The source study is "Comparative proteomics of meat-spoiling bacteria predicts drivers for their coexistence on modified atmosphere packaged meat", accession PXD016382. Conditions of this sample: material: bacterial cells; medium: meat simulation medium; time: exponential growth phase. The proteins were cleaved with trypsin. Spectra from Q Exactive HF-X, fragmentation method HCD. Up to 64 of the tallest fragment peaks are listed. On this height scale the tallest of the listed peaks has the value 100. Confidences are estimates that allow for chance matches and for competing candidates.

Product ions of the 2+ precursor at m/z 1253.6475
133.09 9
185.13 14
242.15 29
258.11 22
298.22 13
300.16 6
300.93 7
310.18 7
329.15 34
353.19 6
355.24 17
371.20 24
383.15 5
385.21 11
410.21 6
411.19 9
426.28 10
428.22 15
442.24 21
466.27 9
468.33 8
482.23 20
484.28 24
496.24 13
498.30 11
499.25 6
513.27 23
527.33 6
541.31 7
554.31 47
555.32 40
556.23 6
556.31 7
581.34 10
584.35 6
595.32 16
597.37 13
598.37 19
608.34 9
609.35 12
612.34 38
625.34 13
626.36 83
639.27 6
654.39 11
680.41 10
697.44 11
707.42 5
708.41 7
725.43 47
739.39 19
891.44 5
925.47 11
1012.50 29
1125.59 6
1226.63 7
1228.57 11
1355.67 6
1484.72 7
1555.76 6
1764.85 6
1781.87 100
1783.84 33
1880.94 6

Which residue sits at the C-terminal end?
K (lysine).

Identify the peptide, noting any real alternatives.
1. ALIQEAVPEAEETISWNAPFYK | 99%

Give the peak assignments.
185.13 b2
242.15 internal-IQ
258.11 internal-QE
298.22 b3
300.16 internal-EAV
310.18 y2
329.15 internal-QEA
353.19 internal-IQE-H2O
355.24 internal-LIQ
371.20 internal-IQE
426.28 b4
428.22 internal-QEAV
442.24 internal-IQEA
484.28 internal-LIQE
527.33 a5
554.31 y4
555.32 b5
556.23 internal-PEAEE
598.37 a6
608.34 b6-H2O
625.34 y5
626.36 b6
697.44 a7
707.42 b7-H2O
708.41 b7-NH3
725.43 b7
739.39 y6
891.44 y15 2+
925.47 y7
1012.50 y8
1125.59 y9
1226.63 y10
1355.67 y11
1484.72 y12
1555.76 y13
1764.85 y15-NH3
1781.87 y15
1880.94 y16

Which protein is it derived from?
YdhG-like domain-containing protein (BTBSAS_260013, A0A2X0S9M2, Brochothrix thermosphacta), residues 29 to 50 (other genes whose proteins hold it: 1).

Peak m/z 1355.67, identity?
m/z 1355.67 is assigned as y11, that is, the last 11 residues (ETISWNAPFYK), charge 1+.

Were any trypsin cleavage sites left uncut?
There are none.

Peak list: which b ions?
b2, b3, b4, b5, b6 and b7.